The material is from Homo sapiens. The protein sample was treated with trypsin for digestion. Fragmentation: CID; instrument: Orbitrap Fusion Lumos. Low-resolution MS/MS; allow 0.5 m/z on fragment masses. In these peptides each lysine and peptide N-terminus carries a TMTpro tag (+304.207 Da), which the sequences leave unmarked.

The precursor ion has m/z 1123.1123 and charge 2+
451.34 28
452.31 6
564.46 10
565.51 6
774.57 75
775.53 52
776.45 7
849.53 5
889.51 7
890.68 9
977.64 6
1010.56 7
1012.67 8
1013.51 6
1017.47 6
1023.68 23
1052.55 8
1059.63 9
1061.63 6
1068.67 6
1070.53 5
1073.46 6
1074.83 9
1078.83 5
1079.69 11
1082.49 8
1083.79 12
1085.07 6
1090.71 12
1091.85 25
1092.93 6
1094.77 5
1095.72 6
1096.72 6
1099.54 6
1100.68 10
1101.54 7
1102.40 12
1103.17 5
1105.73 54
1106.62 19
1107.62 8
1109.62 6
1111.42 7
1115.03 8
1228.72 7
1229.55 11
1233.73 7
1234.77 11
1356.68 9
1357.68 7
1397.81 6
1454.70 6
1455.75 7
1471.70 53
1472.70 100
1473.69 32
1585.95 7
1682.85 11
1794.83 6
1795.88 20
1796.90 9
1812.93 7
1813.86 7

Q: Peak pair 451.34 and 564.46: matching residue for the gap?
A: The match is leucine or isoleucine (L/I): gap 113.12, residue mass 113.08.

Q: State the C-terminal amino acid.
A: Lysine (K)

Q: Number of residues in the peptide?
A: Residue count: 14.

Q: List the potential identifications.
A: {"ELNSTYSEQDPLLK": "99%"}

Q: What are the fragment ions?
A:
y1 +K: 451.34
y2 +L: 564.46
y4 +PL: 774.57
y5 +D: 889.51
y8 +SEQ: 1233.73
b5: 849.53
b6 +Y: 1012.67
b7 +S: 1099.54
b8 +E: 1228.72
b9 +Q: 1356.68
b10 +D: 1471.70
b13 +PLL: 1794.83
b7-NH3: 1082.49
b10-NH3: 1454.70
y1+i: 452.31
b6+i: 1013.51
b9+i: 1357.68

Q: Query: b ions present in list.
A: b5, b6, b7, b8, b9, b10 and b13.

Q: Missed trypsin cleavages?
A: The peptide contains none.